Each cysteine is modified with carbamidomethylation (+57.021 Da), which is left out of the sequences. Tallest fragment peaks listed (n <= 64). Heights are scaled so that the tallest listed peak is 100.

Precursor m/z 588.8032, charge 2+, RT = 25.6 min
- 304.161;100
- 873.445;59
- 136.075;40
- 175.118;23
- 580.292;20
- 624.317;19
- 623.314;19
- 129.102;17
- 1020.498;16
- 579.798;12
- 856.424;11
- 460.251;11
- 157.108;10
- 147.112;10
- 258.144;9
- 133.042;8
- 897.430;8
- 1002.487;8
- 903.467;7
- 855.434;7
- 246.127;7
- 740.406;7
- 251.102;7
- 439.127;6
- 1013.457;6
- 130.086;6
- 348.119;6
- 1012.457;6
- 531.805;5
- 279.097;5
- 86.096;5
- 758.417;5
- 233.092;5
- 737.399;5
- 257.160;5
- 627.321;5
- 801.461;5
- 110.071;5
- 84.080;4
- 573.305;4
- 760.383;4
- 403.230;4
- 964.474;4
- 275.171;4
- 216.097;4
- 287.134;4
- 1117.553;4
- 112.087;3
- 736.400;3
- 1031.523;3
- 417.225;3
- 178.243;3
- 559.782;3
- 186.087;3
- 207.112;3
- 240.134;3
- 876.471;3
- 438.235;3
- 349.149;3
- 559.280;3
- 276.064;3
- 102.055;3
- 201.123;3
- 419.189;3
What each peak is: 86.096 (immonium L/I); 102.055 (immonium E); 112.087 (immonium R-NH3); 157.108 (y1-H2O); 175.118 (y1); 287.134 (y2-NH3); 304.161 (y2); 417.225 (b3); 419.189 (y3); 579.798 (prec-H2O++); 580.292 (prec-NH3++); 740.406 (b6-H2O); 758.417 (b6); 760.383 (y6); 855.434 (b7-H2O); 856.424 (b7-NH3); 873.445 (b7); 1002.487 (b8); 1020.498 (y8)
Proposed sequence: RP(ox)FIVEDER
P(correct): 0.70
Competing matches: other, probability 0.30

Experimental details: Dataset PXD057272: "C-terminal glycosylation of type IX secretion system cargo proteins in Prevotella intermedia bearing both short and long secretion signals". The biological material was derived from Prevotella intermedia ATCC 25611 = DSM 20706. Experimental condition: strain: ATCC 25611; medium: brain-heart infusion and tryptic soy broth with hemin, vitamin K and cysteine; time: 24 h growth. The enzyme used for digestion was trypsin. Measurements were performed with Orbitrap Fusion Lumos as the instrument.